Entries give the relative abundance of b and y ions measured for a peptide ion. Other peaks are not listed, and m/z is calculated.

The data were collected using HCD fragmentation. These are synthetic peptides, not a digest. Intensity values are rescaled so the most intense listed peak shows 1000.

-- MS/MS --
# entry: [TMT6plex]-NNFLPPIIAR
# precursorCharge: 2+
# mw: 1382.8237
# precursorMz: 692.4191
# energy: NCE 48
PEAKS
175.119   760 [y1], 246.156   130 [y2], 344.213   410 [b1], 359.240   60 [y3], 458.256   1000 [b2]
569.377   110 [y5], 605.324   930 [b3], 666.430   360 [y6], 718.409   580 [b4], 779.514   60 [y7]
815.461   20 [b5], 926.582   40 [y8], 1040.625   40 [y9]

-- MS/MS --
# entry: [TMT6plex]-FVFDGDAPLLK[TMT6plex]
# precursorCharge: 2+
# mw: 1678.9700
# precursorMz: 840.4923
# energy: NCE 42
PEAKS
376.276   580 [y1], 377.239   1000 [b1], 476.307   410 [b2], 489.360   260 [y2], 602.444   30 [y3]
623.375   100 [b3], 699.497   270 [y4], 738.402   260 [b4], 770.534   170 [y5], 795.424   20 [b5]
885.561   10 [y6], 910.451   270 [b6], 942.582   80 [y7], 981.488   90 [b7], 1057.609   30 [y8]
1078.541   20 [b8], 1191.625   20 [b9], 1204.677   20 [y9], 1304.709   10 [b10]

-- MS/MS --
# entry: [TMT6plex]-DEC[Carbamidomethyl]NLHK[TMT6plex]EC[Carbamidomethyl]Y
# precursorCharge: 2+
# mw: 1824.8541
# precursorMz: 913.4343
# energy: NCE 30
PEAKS
345.197   450 [b1], 474.240   260 [b2], 634.270   130 [b3], 678.361   1000 [b7²⁺], 741.339   130 [y9²⁺]
742.882   930 [b8²⁺], 748.313   320 [b4], 822.897   620 [b9²⁺], 828.412   670 [y4], 861.397   480 [b5]
965.471   470 [y5], 998.456   340 [b6], 1078.555   180 [y6], 1352.629   140 [y8], 1481.672   130 [y9]

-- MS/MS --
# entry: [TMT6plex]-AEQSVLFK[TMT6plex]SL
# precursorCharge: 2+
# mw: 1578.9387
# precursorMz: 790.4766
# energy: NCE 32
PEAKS
301.207   350 [b1], 430.250   490 [b2], 558.308   270 [b3], 576.392   280 [y3], 645.341   250 [b4]
681.413   1000 [b8²⁺], 723.460   380 [y4], 724.929   600 [b9²⁺], 744.409   380 [b5], 836.544   360 [y5]
857.493   300 [b6], 935.613   110 [y6], 1004.561   150 [b7], 1022.645   170 [y7], 1150.703   170 [y8]
1279.746   140 [y9]

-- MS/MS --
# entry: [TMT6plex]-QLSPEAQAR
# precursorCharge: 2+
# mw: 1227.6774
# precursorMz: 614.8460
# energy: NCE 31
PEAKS
175.119   490 [y1], 358.229   850 [b1], 445.252   880 [y4], 471.313   400 [b2], 558.345   770 [b3]
671.347   460 [y6], 758.379   540 [y7], 784.440   920 [b5], 855.477   330 [b6], 871.463   1000 [y8]
983.536   380 [b7], 1054.573   370 [b8]

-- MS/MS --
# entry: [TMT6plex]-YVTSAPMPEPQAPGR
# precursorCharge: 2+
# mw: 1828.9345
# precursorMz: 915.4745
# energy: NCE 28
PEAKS
175.119   50 [y1], 329.193   230 [y3], 393.234   480 [b1], 400.230   70 [y4], 492.302   480 [b2]
593.350   270 [b3], 625.342   880 [y6], 680.382   300 [b4], 751.419   1000 [b5], 851.437   280 [y8]
979.512   340 [b7], 1079.530   960 [y10], 1150.567   150 [y11], 1205.607   440 [b9], 1237.599   260 [y12]
1338.647   370 [y13], 1437.715   230 [y14], 1501.756   120 [b12]

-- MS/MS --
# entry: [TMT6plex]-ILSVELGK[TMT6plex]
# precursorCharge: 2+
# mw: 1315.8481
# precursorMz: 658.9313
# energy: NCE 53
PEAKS
343.254   1000 [b1], 376.276   170 [y1], 433.297   300 [y2], 456.338   450 [b2], 543.370   440 [b3]
546.381   130 [y3], 642.439   80 [b4], 675.424   70 [y4], 771.481   80 [b5], 774.492   20 [y5]
861.524   20 [y6], 974.608   20 [y7]

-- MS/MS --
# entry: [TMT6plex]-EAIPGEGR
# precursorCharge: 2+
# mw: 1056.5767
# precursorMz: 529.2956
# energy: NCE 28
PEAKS
175.119   140 [y1], 232.140   1000 [y2], 359.213   150 [b1], 430.250   170 [b2], 515.257   190 [y5]
543.334   740 [b3], 697.408   100 [b5], 699.378   210 [y7], 826.451   750 [b6], 883.472   110 [b7]

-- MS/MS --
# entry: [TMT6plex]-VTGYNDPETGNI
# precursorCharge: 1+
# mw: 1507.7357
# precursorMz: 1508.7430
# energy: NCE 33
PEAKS
329.239   180 [b1], 430.286   100 [b2], 487.308   80 [b3], 630.309   100 [y6], 650.371   100 [b4]
764.414   140 [b5], 879.441   1000 [b6], 1105.536   80 [b8], 1206.584   60 [b9], 1263.605   20 [b10]
1377.648   50 [b11]

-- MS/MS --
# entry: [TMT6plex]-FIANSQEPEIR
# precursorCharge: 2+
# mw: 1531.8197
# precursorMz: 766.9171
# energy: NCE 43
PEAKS
175.119   720 [y1], 288.203   1000 [y2], 377.239   1000 [b1], 490.323   520 [b2], 514.298   880 [y4]
561.360   330 [b3], 643.341   90 [y5], 675.403   340 [b4], 762.435   260 [b5], 858.432   90 [y7]
890.493   210 [b6], 972.474   100 [y8], 1019.536   170 [b7], 1043.512   230 [y9], 1156.596   160 [y10]